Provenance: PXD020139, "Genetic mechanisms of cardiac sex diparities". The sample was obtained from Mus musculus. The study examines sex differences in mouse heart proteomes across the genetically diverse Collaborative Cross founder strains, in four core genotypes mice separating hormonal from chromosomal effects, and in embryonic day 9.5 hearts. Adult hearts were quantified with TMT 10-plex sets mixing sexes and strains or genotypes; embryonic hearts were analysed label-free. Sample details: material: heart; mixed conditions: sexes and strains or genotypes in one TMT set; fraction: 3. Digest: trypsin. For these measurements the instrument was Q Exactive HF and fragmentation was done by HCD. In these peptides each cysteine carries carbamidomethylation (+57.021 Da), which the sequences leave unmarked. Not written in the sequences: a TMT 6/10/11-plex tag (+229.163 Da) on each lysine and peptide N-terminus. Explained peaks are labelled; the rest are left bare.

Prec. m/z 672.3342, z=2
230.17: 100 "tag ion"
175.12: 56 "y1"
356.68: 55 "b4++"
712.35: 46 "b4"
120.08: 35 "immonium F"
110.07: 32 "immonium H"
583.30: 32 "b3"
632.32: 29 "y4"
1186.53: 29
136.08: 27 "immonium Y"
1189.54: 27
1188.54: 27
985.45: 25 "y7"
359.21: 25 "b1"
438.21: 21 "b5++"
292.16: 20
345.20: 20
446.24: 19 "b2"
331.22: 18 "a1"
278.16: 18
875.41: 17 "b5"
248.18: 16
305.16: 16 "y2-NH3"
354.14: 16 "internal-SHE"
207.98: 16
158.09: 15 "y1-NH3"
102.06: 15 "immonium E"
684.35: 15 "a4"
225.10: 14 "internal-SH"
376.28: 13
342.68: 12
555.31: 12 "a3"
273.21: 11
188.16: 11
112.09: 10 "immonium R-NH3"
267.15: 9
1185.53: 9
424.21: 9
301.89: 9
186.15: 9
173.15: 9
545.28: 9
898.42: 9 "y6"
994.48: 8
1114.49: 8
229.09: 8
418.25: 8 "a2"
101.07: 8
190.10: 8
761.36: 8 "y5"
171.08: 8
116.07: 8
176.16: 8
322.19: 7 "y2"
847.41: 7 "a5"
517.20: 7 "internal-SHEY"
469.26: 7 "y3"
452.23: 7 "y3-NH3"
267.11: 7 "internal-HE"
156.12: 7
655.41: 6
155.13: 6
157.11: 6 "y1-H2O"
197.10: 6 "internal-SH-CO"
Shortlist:
1. ESHEYFFR | 0.99
Formula: C60[13C]4H87N14[15N]O17 | Matched intensity: 67% | Bonds covered: 7 of 7 | Order not shown by the fragments: none